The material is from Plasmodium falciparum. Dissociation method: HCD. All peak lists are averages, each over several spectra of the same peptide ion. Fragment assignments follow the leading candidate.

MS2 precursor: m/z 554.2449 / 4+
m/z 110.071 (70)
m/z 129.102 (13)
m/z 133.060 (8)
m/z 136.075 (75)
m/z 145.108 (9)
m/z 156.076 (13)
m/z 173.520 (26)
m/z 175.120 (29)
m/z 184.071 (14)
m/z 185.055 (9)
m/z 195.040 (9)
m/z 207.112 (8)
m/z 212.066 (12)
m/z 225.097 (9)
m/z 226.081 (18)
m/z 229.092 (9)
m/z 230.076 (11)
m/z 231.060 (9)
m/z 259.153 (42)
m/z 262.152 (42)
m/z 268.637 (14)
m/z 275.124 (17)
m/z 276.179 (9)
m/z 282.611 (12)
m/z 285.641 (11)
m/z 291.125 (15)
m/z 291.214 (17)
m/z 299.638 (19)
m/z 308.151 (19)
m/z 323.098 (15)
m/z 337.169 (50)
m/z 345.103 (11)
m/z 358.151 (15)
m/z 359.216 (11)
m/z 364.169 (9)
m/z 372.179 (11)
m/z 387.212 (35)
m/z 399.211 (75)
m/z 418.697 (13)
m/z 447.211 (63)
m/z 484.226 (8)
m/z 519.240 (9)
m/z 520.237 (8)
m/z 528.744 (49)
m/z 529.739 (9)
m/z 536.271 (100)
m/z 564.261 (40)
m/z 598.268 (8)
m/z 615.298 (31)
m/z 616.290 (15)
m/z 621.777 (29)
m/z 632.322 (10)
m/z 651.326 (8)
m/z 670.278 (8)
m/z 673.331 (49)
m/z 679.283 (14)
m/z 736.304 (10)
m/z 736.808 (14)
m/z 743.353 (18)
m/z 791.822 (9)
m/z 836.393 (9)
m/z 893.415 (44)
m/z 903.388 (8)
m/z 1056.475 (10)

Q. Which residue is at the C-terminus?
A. Arginine (R).

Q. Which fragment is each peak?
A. 110.07 = imm. H, 136.08 = imm. Y, 145.11 = cleaved tag, 175.12 = y1, 225.10 = internal HS, 229.09 = internal NN, 230.08 = internal ND, 231.06 = internal DD, 259.15 = b1, 262.15 = y2, 268.64 = y4²⁺, 275.12 = internal HH, 337.17 = y5²⁺, 345.10 = internal NDD, 358.15 = internal GYH, 359.22 = a2, 387.21 = b2, 399.21 = y3, 418.70 = y6²⁺, 447.21 = y7²⁺, 484.23 = b3-NH3, 519.24 = y4-NH3, 528.74 = y8²⁺, 536.27 = y4, 564.26 = y9²⁺, 598.27 = b4-NH3, 615.30 = b4, 621.78 = y10²⁺, 670.28 = y11-H2O²⁺, 673.33 = y5, 679.28 = y11²⁺, 736.30 = y12²⁺, 736.81 = y12²⁺ isotope, 743.35 = b5, 791.82 = y13-NH3²⁺, 836.39 = y6, 893.42 = y7, 1056.48 = y8

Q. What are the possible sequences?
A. (+144.10)-NQNNQNDDAYGYHHHSR
Reliability: confident

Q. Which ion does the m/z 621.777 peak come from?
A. m/z 621.777 is due to y10²⁺, that is, the last 10 residues (DAYGYHHHSR), charge 2+.

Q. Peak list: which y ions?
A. y1, y2, y3, y4, y5, y6, y7, y8, y9, y10, y11 and y12.

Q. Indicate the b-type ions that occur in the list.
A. b1, b2, b4 and b5.